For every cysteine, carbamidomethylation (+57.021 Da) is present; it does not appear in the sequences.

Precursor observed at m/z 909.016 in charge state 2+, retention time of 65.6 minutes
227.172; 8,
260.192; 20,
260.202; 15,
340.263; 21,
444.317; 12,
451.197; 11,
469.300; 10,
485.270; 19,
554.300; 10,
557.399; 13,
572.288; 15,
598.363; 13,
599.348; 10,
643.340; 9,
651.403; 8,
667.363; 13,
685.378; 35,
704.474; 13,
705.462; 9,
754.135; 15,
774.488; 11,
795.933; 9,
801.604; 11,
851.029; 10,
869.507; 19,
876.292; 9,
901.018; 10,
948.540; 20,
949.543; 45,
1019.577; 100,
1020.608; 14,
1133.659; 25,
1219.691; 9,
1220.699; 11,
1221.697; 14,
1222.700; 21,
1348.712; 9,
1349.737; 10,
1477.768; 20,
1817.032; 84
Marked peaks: y2 +LK = 260.192, y4 +AL = 444.317, y5 +L = 557.399, y6 +F = 704.474, y8 +DE = 948.540, y9 +A = 1019.577, y11 +SI = 1219.691, y12 +E = 1348.712, y13 +E = 1477.768, y14²⁺ +L = 795.933, b2 +LL = 227.172, b3 +L = 340.263, b4 +E = 469.300, b6 +ES = 685.378, b8 +IA = 869.507, b6-H2O = 667.363, precursor = 1817.032, y11 13C = 1220.699, y11 13C2 = 1221.697, y11 13C3 = 1222.700
Assignment: LLLEESIADEFLALLK (confidence 99%)
Elemental formula: C85H141N17O26 | Calculated monoisotopic mass: 1816.0234 Da | Cleavages seen: 11 of 15 | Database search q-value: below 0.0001 | Protein match: NADP/NAD-dependent aldehyde dehydrogenase PuuC (puuC, P23883) | Protein positions: 308-323 | Protein's organism: Escherichia coli | Order not shown by the fragments: D9-E10, A13-L14, L15-K16

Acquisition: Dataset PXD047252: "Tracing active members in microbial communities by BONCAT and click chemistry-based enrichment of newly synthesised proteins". Species in the dataset: Saccharomyces cerevisiae and Escherichia coli str. K-12 substr. W3110. Protease used: trypsin. MS/MS acquired on Bruker Daltonics timsTOF series.